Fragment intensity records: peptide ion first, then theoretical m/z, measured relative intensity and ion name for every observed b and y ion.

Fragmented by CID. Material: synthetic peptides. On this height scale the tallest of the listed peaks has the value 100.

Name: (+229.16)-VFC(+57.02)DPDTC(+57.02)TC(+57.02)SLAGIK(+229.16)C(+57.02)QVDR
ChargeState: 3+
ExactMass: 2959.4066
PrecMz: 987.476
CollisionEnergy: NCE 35
mzs: [1475.820,1393.655,1388.788,1325.570,1316.595,1275.704,1243.061,1224.523,1222.578,1204.667,1163.045,1142.562,1105.532,1064.492,1057.005,1034.561,999.492,963.444,948.968,868.953,848.417,818.429,751.365,738.414,694.898,677.304,638.356,636.338,602.837,574.326,517.784,517.273,476.307,329.239]
intensities: [1,26,2,2,13,6,1,1,1,5,4,3,100,2,2,5,27,18,4,3,2,3,60,2,2,3,3,3,2,1,2,2,3,4]
assignment: ["y11","b20(2+)","y10","b9","y20(2+)","y9","y19(2+)","b8","b17(2+)","y8","y18(2+)","b16(2+)","y17(2+)","b7","y16(2+)","y6","y15(2+)","b6","y14(2+)","y13(2+)","b5","y12(2+)","b4","y11(2+)","y10(2+)","y5","y9(2+)","b3","y8(2+)","y7(2+)","y6(2+)","y4","b2","b1"]

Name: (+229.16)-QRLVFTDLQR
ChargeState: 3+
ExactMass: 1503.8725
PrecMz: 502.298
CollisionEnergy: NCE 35
mzs: [991.557,878.473,779.405,665.888,632.336,601.858,574.333,545.316,531.289,514.330,496.282,487.803,437.279,416.262,363.745,358.229,314.211,303.178,257.669,175.119]
intensities: [2,2,9,30,9,13,4,100,5,1,8,12,4,50,4,3,2,1,9,7]
assignment: ["y8","y7","y6","b9(2+)","y5","b8(2+)","y9(2+)","b7(2+)","y4","b2","y8(2+)","b6(2+)","b5(2+)","y3","b4(2+)","b1","b3(2+)","y2","b2(2+)","y1"]

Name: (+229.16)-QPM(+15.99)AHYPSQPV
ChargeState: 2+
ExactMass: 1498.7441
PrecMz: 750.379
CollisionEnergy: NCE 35
mzs: [1285.620,1157.561,1142.530,973.476,827.405,810.413,691.840,690.346,673.354,643.313,602.317,579.284,535.768,527.282,487.242,405.710,358.229]
intensities: [6,2,4,55,2,18,6,12,4,100,8,4,2,27,12,4,6]
assignment: ["b9","b8","y10","b6","y7","b5","b10(2+)","y6","b4","b9(2+)","b3","b8(2+)","b7(2+)","y5","b6(2+)","b5(2+)","b1"]

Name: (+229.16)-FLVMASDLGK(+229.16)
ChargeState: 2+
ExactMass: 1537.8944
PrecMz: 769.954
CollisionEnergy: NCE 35
mzs: [1163.633,1162.670,1106.612,1049.586,993.528,950.518,878.501,819.477,791.469,748.440,720.432,661.408,589.391,546.381,525.297,490.323,475.763,433.297,377.239,376.276]
intensities: [20,27,14,46,70,66,14,43,34,59,50,14,68,100,5,64,12,29,39,34]
assignment: ["b9","y9","b8","y8","b7","y7","b6","y6","b5","y5","b4","y4","b3","y3","y8(2+)","b2","y7(2+)","y2","b1","y1"]

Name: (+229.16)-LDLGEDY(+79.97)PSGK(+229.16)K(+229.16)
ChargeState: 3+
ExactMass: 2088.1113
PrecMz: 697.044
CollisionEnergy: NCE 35
mzs: [1217.670,1115.486,974.640,877.587,873.939,872.456,857.429,816.426,790.555,759.884,757.429,733.534,731.373,666.852,628.387,609.338,571.365,487.824,458.281,439.297,395.781,376.276,367.270,343.254]
intensities: [2,11,8,3,52,100,20,81,5,20,16,3,2,17,9,86,16,30,65,6,16,24,6,10]
assignment: ["y6","b7","y5","y4","y11(2+)","b6","b11(2+)","y10(2+)","y3","y9(2+)","b5","y2","y8(2+)","y7(2+)","b4","y6(2+)","b3","y5(2+)","b2","y4(2+)","y3(2+)","y1","y2(2+)","b1"]

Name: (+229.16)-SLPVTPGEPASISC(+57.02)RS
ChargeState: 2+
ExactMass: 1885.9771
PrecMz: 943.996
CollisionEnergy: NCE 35
mzs: [1570.789,1465.810,1457.705,1378.778,1360.653,1265.694,1261.584,1178.662,1160.536,1063.484,1010.572,1006.462,891.474,881.529,877.420,824.508,785.898,780.367,729.356,727.455,709.330,680.830,631.296,626.407,622.298,580.772,527.339,509.214,439.213,430.286,422.182,317.202]
intensities: [11,2,100,3,6,1,26,3,84,6,43,3,50,13,74,1,7,4,6,48,17,11,4,30,5,4,5,7,1,47,3,22]
assignment: ["y15","b13","y14","b12","y13","b11","y12","b10","y11","y10","b8","y9","b15(2+)","b7","y8","b6","y15(2+)","y7","y14(2+)","b5","y6","y13(2+)","y12(2+)","b4","y5","y11(2+)","b3","y4","y8(2+)","b2","y3","b1"]

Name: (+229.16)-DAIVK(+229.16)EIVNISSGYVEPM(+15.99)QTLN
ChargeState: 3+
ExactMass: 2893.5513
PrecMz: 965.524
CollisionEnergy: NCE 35
mzs: [1568.726,1341.599,1326.840,1325.214,1275.688,1274.690,1254.567,1227.771,1210.661,1183.627,1167.535,1114.687,1110.514,1088.617,1024.096,985.645,974.561,947.450,893.030,864.519,848.382,821.003,777.487,720.945,719.339,663.924,628.387,614.389,557.847,529.318,493.326,345.197]
intensities: [2,5,22,7,3,7,2,1,4,2,2,2,3,100,41,1,8,13,8,5,18,13,20,10,17,6,1,4,2,1,1,4]
assignment: ["y14","y12","b8","b20(2+)","y21(2+)","b19(2+)","y11","b7","b18(2+)","y19(2+)","y10","b6","y9","b16(2+)","b15(2+)","b5","b14(2+)","y8","b13(2+)","b12(2+)","y7","b11(2+)","b10(2+)","b9(2+)","y6","b8(2+)","b4","b7(2+)","b6(2+)","b3","b5(2+)","b1"]

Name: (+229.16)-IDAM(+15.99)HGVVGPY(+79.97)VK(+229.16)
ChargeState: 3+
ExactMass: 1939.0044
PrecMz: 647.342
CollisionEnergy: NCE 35
mzs: [1127.606,1125.592,1070.585,1068.571,971.516,969.503,872.448,870.434,815.427,813.413,782.875,741.872,733.341,718.374,706.354,676.354,632.836,611.826,564.307,563.300,535.796,534.789,529.318,486.262,485.255,475.344,458.281,436.728,435.721,408.217,407.210,376.276,343.254]
intensities: [2,7,3,11,23,8,100,1,40,7,4,8,2,4,1,9,9,5,8,42,41,75,2,25,100,7,9,38,53,54,12,16,2]
assignment: ["y8","b9","y7","b8","y6","b7","y5","b6","y4","b5","b12(2+)","y11(2+)","b11(2+)","y3","y10(2+)","b4","y9(2+)","b10(2+)","y8(2+)","b9(2+)","y7(2+)","b8(2+)","b3","y6(2+)","b7(2+)","y2","b2","y5(2+)","b6(2+)","y4(2+)","b5(2+)","y1","b1"]

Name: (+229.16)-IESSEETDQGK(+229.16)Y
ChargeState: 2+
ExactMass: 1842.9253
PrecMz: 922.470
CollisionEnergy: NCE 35
mzs: [1501.686,1372.643,1305.601,1285.611,1248.579,1198.579,1120.521,1069.536,1005.494,940.494,904.446,839.446,831.933,775.404,751.346,724.419,686.825,646.361,643.309,599.793,596.361,559.329,539.339,535.272,472.297,343.254]
intensities: [16,24,10,11,15,7,100,15,6,18,50,16,62,30,29,92,13,6,3,7,23,13,17,2,25,11]
assignment: ["y11","y10","b10","y9","b9","y8","b8","y7","b7","y6","b6","y5","b11(2+)","b5","y11(2+)","y4","y10(2+)","b4","y9(2+)","y8(2+)","y3","b3","y2","y7(2+)","b2","b1"]

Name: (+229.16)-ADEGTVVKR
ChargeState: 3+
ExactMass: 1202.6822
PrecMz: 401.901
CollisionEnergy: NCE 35
mzs: [703.346,602.298,545.277,515.293,501.351,416.234,394.735,330.214,303.214,301.703,301.207,251.179,201.645,175.119]
intensities: [20,27,33,33,47,100,20,47,27,13,13,20,7,67]
assignment: ["b5","b4","b3","b8(2+)","y4","b2","y7(2+)","y6(2+)","y2","y5(2+)","b1","y4(2+)","y3(2+)","y1"]

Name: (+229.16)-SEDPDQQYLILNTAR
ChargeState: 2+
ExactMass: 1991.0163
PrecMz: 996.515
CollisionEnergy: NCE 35
mzs: [1817.912,1675.829,1645.827,1546.786,1531.784,1431.759,1418.700,1334.706,1305.616,1219.679,1192.532,1091.621,1029.469,963.562,901.410,800.499,773.352,687.415,574.331,561.272,461.247,446.245,317.202]
intensities: [2,2,1,6,3,100,8,1,6,34,4,3,4,4,3,4,35,4,5,99,2,11,2]
assignment: ["b14","y14","b12","y13","b11","y12","b10","y11","b9","y10","b8","y9","b7","y8","b6","y7","b5","y6","y5","b3","y4","b2","b1"]

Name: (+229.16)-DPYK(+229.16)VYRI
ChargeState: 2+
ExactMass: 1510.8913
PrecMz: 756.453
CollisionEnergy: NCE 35
mzs: [1167.709,690.906,584.358,345.197]
intensities: [12,8,100,9]
assignment: ["y7","b7(2+)","y7(2+)","b1"]

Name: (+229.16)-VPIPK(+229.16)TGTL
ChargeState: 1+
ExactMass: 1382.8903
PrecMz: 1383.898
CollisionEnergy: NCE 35
mzs: [1252.803,1151.755,1094.734,1055.666,993.686,958.613,845.529,748.477,539.375]
intensities: [6,2,5,100,8,1,68,3,5]
assignment: ["b8","b7","b6","y8","b5","y7","y6","y5","b3"]

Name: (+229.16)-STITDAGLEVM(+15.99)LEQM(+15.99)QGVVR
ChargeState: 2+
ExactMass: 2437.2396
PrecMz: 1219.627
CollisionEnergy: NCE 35
mzs: [1691.845,1620.808,1605.824,1563.787,1321.660,1117.594,988.551,875.467,833.430,818.446,747.409,632.382,531.334]
intensities: [23,8,8,15,8,38,23,15,8,23,100,8,8]
assignment: ["y15","y14","b13","y13","y11","b9","b8","b7","y7","b6","b5","b4","b3"]